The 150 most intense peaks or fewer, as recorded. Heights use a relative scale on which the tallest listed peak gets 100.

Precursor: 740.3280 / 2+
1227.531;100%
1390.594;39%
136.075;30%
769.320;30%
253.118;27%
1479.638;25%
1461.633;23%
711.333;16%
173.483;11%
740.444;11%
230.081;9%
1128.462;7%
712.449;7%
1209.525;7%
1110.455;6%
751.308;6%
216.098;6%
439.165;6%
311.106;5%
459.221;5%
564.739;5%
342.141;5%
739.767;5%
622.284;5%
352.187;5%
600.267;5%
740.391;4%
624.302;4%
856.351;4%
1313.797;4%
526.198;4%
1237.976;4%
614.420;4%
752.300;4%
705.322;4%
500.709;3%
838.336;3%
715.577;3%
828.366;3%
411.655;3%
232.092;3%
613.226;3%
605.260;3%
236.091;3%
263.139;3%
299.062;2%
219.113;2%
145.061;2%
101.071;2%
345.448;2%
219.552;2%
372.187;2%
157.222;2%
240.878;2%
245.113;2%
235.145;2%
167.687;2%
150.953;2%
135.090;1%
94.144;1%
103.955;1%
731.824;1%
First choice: YM[Oxidation]QSSGVSGSQVYA
Confidence: 99%
Formula: C62H94N16O24S | Calculated monoisotopic mass: 1478.6348 Da | Share of listed intensity explained: 70% | Backbone bonds with an ion: 9 of 13 | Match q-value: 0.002 | Source protein: Signal transducing adapter molecule 1 (STAM, Q92783)
Peak labels:
- b12, 1227.531
- b13, 1390.594
- immonium Y, 136.075
- b7, 769.320
- y2, 253.118
- precursor, 1479.638
- y7, 711.333
- b11, 1128.462
- b12-H2O, 1209.525
- b11-H2O, 1110.455
- b7-H2O, 751.308
- int QS, 216.098
- b3, 439.165
- b2, 311.106
- y3, 352.187
- y6, 624.302
- b8, 856.351
- b4, 526.198
- b7-CH4SO, 705.322
- b8-H2O, 838.336
- int SSG, 232.092
- b5, 613.226
- int VY, 263.139
- int SG, 145.061
- immonium Q, 101.071
- int GSQV, 372.187
- int VY-CO, 235.145

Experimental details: Derived from Homo sapiens. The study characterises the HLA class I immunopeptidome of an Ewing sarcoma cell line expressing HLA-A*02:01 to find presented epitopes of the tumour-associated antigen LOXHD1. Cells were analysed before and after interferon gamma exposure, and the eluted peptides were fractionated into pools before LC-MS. The sample: run type: fraction series; strain: SK-N-MC expressing HLA-A*02:01; material: cells; health: Ewing sarcoma; treatment: untreated; extract: HLA class I peptides (bb7.2 immunoprecipitation); fraction: 3. The peptides were not produced by a protease digestion step. Instrument | Orbitrap Fusion.